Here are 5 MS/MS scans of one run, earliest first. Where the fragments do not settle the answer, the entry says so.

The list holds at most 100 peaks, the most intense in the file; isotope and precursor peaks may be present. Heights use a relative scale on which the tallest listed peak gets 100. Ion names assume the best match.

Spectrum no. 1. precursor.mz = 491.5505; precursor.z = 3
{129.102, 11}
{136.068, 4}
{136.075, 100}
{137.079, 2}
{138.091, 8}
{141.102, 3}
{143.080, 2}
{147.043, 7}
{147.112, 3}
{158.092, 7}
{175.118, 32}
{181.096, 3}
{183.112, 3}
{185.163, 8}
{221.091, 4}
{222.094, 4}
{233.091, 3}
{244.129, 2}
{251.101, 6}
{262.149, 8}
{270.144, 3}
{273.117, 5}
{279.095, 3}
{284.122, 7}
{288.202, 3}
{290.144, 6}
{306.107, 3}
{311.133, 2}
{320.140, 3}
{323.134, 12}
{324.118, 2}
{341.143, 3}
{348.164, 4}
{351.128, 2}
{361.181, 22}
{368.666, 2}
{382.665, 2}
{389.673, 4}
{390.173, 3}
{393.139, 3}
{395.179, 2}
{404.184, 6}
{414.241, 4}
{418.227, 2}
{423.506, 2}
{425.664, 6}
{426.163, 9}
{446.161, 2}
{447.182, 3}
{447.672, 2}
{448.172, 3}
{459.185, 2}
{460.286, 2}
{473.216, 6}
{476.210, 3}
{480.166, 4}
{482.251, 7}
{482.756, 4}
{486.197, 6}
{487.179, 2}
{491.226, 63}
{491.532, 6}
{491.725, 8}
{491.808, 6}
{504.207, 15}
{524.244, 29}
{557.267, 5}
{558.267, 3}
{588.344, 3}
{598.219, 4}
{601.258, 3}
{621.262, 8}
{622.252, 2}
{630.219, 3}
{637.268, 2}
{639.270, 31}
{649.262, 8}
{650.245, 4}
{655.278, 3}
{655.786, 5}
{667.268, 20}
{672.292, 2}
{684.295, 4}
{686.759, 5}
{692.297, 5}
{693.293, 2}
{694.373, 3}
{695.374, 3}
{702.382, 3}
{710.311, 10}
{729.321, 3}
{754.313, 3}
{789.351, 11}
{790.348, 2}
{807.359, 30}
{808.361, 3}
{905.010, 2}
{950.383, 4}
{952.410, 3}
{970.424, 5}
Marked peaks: nothing assigned
Suggested sequence: not identified

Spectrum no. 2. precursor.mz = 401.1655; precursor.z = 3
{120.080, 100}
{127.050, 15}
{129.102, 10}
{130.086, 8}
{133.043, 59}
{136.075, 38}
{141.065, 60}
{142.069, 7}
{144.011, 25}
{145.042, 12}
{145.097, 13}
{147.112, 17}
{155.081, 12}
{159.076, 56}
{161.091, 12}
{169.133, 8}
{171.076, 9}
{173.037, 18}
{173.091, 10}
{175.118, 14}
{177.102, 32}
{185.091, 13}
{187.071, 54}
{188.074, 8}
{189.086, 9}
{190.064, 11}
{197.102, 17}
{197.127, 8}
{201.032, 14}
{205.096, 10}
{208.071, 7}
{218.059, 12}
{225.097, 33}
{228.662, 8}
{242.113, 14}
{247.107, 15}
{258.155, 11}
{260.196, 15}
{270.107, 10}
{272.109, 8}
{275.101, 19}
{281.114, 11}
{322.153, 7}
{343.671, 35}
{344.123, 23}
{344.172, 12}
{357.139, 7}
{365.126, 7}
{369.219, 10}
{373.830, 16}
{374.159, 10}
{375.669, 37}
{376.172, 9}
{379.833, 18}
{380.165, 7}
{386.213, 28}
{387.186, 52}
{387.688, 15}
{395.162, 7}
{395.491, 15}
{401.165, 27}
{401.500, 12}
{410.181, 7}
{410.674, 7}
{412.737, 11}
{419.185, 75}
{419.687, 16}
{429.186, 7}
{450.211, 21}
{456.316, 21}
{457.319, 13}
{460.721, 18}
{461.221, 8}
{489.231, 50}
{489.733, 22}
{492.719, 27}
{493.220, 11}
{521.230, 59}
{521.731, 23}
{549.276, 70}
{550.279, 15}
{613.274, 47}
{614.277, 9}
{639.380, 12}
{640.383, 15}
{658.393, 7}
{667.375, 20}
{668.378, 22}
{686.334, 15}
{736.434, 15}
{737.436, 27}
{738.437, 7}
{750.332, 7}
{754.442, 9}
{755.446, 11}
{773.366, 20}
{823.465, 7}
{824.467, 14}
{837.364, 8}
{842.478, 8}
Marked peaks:
F immonium: 120.080
a1: 133.043
Y immonium: 136.075
y1: 175.118
a2: 190.064
b2: 218.059
y2-CH4SO: 258.155
y2: 322.153
y5-CH4SO^2+: 343.671
y5-CH4SO^2+ iso1: 344.172
b3: 365.126
y5^2+: 375.669
y5^2+ iso1: 376.172
precursor-CH4SO^3+: 379.833
precursor-CH4SO^3+ iso1: 380.165
y3-CH4SO: 386.213
y6-CH4SO^2+: 387.186
y6-CH4SO^2+ iso1: 387.688
precursor-H2O^3+: 395.162
precursor-NH3^3+: 395.491
precursor^3+: 401.165
precursor^3+ iso1: 401.500
y6-H2O^2+: 410.181
y6-NH3^2+: 410.674
y6^2+: 419.185
y6^2+ iso1: 419.687
int. HYQ: 429.186
y3: 450.211
y7-CH4SO^2+: 460.721
y7-CH4SO^2+ iso1: 461.221
y8-CH4SO^2+: 489.231
y8-CH4SO^2+ iso1: 489.733
y7^2+: 492.719
y7^2+ iso1: 493.220
y8^2+: 521.230
y8^2+ iso1: 521.731
y4-CH4SO: 549.276
y4-CH4SO iso1: 550.279
y4: 613.274
y4 iso1: 614.277
y5-CH4SO: 686.334
y5: 750.332
y6-CH4SO: 773.366
y6: 837.364
Suggested sequence: C(cam)GFSHYQM(ox)R (prob. 99%)
Calculated mass: 1200.4804 Da; Matched intensity: 55%; Peptide ends: one end was not made by the enzyme; Order not fixed by the main ion series: none

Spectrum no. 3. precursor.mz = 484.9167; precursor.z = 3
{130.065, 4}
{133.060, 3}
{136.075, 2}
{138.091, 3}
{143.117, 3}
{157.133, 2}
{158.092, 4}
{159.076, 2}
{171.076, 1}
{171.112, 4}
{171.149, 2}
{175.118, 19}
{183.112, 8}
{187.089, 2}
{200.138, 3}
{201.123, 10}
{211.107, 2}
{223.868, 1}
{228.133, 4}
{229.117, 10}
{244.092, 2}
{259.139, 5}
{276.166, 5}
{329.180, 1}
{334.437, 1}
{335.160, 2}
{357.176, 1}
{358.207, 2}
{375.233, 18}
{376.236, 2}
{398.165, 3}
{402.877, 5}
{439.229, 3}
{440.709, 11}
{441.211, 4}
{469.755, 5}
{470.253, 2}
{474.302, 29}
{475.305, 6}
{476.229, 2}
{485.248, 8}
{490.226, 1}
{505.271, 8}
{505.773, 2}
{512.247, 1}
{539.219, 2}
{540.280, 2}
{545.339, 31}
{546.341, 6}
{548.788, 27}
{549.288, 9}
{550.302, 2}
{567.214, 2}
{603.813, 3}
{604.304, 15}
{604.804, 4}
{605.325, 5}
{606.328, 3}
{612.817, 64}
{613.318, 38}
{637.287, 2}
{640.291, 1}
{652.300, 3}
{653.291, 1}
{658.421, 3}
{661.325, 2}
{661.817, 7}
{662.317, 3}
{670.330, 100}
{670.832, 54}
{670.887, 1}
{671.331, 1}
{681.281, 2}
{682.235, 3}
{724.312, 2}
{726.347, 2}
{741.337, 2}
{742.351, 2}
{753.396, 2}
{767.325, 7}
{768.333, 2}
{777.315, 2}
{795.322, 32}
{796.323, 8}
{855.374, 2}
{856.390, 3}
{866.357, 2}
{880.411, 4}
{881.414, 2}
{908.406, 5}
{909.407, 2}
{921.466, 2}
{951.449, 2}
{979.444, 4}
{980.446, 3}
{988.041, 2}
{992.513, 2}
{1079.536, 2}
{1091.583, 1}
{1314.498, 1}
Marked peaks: nothing assigned
Suggested sequence: unassigned

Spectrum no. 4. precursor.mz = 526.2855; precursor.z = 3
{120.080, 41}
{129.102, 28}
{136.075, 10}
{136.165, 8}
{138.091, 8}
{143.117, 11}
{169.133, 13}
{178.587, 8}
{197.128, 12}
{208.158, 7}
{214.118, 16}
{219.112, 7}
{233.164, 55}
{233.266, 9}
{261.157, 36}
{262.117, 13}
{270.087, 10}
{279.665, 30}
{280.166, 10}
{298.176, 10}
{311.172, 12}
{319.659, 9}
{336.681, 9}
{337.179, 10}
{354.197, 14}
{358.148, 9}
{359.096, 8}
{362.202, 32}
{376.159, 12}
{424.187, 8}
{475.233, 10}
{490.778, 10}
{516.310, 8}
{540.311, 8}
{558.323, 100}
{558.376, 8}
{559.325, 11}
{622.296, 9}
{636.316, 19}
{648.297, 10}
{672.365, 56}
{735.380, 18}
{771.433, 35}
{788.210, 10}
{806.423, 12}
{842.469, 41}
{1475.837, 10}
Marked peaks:
F immonium: 120.080
y1-H2O: 129.102
int. PV-CO: 169.133
int. PV: 197.128
int. NV: 214.118
int. FA: 219.112
a2: 233.164
b2: 261.157
int. AW(kyn): 262.117
y5^2+: 279.665
int. PVT-H2O: 280.166
int. PVT: 298.176
int. VNP: 311.172
y3: 362.202
int. AW(kyn)N: 376.159
y5-H2O: 540.311
y5: 558.323
y5 iso1: 559.325
b5: 636.316
y6: 672.365
b6: 735.380
y7: 771.433
b7: 806.423
y8: 842.469
Suggested sequence: LFAW(kyn)NVAVNPVTNK (prob. 80%)

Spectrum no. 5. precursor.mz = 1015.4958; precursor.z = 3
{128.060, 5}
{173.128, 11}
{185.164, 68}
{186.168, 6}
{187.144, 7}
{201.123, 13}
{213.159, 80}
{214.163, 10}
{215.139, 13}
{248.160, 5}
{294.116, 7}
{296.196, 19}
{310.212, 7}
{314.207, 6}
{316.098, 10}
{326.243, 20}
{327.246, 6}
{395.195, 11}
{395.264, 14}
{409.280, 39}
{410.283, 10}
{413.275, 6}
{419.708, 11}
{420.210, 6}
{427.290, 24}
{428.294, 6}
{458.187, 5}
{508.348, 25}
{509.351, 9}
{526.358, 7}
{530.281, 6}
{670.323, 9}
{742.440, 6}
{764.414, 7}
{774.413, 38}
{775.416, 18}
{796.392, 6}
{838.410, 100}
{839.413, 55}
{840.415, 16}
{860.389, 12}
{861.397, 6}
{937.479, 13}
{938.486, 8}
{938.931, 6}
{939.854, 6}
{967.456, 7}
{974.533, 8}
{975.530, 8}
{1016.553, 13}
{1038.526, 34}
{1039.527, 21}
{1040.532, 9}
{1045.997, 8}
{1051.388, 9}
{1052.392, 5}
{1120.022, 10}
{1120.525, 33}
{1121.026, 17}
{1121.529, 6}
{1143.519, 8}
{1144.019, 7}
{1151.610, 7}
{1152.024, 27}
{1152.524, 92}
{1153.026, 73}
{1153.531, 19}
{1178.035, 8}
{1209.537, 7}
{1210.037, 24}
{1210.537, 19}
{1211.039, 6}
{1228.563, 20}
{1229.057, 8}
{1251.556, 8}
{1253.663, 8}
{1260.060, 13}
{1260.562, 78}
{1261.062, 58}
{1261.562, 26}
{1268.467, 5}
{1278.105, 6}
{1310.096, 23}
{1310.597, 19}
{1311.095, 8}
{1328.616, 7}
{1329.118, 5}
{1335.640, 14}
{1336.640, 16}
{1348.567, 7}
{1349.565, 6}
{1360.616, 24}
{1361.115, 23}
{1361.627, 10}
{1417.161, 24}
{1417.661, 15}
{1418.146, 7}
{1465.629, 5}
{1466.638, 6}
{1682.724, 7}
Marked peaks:
int. TV-CO: 173.128
a2: 185.164
a2 iso1: 186.168
int. LT-CO: 187.144
int. TV: 201.123
b2: 213.159
b2 iso1: 214.163
int. LT: 215.139
y2: 248.160
int. LTV-H2O: 296.196
int. LTV: 314.207
b3: 326.243
b3 iso1: 327.246
y3: 395.195
b4-H2O: 409.280
b4-H2O iso1: 410.283
y7^2+: 419.708
y7^2+ iso1: 420.210
b4: 427.290
b4 iso1: 428.294
int. PSADS: 458.187
b5-H2O: 508.348
b5-H2O iso1: 509.351
b5: 526.358
y5: 670.323
y7-CH4SO: 774.413
y7-CH4SO iso1: 775.416
y7: 838.410
y7 iso1: 839.413
y7 iso2: 840.415
y8: 937.479
y8 iso1: 938.486
y9-CH4SO: 974.533
y9-CH4SO iso1: 975.530
y9: 1038.526
y9 iso1: 1039.527
y9 iso2: 1040.532
y22-CH4SO^2+: 1120.022
y22-NH3^2+: 1143.519
y22-NH3^2+ iso1: 1144.019
y10: 1151.610
y22^2+: 1152.024
y23^2+: 1209.537
y24-NH3^2+: 1251.556
y24^2+: 1260.060
Suggested sequence: VILTVTDPSADSNPGSTDTITVPAFQM(ox)TK with a sodium ion in place of a proton (+21.982 Da) (unlocalised) (prob. 90%)

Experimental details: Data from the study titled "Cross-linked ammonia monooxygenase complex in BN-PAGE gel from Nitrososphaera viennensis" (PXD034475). The sample material stems from Nitrososphaera viennensis EN76. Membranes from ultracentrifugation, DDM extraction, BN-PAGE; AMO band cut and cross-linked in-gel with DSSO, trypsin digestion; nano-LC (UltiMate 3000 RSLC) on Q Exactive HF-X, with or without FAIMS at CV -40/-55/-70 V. Recorded for this sample: strain: EN76; material: membrane protein complex (ammonia monooxygenase band); treatment: DSSO cross-linking; medium: freshwater medium with ammonium chloride and pyruvate, continuous culture; extract: DDM membrane extract, BN-PAGE band 7. Proteins were proteolysed with trypsin. Precursor fragmentation: HCD.